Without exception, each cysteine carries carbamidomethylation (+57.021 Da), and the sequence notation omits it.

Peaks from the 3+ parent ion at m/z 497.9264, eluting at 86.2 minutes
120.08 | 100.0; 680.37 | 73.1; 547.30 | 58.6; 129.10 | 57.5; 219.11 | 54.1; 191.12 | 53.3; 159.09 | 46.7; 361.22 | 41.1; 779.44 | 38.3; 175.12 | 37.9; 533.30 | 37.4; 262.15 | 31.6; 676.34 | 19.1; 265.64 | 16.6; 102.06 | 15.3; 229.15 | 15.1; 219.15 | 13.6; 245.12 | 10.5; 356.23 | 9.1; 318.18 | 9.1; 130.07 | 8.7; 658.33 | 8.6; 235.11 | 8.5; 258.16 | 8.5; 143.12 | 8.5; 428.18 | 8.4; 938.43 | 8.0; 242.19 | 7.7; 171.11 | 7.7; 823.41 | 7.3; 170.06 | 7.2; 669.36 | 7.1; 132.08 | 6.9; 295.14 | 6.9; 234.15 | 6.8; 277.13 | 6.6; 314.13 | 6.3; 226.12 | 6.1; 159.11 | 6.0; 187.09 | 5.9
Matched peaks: {"102.06": "immonium E", "120.08": "immonium F", "159.09": "immonium W", "175.12": "y1", "242.19": "b2", "245.12": "y2-17", "262.15": "y2", "265.64": "y4-17(2+)", "314.13": "internal PTD", "356.23": "b3", "361.22": "y3", "428.18": "internal NPTD", "547.30": "y4", "658.33": "y5-18", "669.36": "b6", "676.34": "y5", "823.41": "y6", "938.43": "y7"}
Candidate peptides: {"IKNPTDFEWVSR": 0.99}
Calculated monoisotopic mass: 1490.7518 Da | Bond coverage: 9 of 11

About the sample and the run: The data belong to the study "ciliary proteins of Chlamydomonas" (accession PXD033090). The sample is from Chlamydomonas reinhardtii. Recorded for this sample: strain: 21gr (CC-1690, mt+); genotype: wild type; material: cilia. Digest: trypsin. Precursors were fragmented using HCD; instrument: Q Exactive HF.